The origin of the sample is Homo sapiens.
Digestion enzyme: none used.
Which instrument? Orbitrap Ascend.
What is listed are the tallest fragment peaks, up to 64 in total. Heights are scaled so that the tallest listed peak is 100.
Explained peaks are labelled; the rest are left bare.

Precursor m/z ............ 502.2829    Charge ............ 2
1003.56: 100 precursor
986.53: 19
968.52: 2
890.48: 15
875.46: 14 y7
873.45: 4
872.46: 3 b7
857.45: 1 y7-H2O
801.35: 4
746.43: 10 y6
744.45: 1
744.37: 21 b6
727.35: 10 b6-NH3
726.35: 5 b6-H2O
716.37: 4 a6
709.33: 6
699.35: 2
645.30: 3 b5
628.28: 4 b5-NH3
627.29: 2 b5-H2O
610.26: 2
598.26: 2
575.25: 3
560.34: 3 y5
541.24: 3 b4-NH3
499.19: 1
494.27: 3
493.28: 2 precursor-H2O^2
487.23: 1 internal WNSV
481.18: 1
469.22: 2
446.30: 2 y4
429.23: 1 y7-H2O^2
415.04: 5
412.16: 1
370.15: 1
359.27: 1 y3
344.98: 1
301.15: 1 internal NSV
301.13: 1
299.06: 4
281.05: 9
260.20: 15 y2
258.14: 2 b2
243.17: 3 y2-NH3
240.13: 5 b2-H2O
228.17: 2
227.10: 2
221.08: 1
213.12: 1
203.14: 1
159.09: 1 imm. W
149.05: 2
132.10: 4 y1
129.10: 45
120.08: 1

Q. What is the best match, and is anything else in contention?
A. KEWNSVKL
Est. probability: 0.99
Lower-ranked matches: none found